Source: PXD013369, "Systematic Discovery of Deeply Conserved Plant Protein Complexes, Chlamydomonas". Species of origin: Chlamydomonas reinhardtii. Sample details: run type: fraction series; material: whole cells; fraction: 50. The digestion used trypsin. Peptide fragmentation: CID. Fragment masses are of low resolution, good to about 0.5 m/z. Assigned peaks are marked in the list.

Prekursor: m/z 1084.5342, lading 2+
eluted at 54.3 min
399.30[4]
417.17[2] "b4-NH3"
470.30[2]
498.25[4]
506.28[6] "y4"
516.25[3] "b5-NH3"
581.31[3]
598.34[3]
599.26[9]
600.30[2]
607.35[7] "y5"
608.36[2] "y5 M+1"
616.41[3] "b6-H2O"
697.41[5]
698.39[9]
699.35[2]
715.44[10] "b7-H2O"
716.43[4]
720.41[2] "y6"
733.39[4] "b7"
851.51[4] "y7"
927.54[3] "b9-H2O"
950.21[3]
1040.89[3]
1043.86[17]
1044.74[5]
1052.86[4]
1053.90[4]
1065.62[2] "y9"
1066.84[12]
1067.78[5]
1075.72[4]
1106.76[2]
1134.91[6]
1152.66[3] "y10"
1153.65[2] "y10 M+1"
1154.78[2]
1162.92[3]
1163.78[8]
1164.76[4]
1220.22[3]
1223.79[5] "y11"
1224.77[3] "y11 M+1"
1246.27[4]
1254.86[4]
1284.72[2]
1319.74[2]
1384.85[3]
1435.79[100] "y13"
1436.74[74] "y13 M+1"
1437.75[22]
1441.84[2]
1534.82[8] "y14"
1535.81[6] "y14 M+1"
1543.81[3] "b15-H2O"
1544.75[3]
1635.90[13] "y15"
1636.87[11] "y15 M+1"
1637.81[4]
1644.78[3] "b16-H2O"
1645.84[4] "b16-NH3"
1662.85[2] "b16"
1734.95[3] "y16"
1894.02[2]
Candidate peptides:
- QM(ox)GTVTVPDASTLMITPFDK [confident]
Modified residues: oxidation on M2
Precursor error: -0.1 ppm
Intensity explained: 61%
Cleavages seen: 11 of 19
Observed mass: 2167.054 Da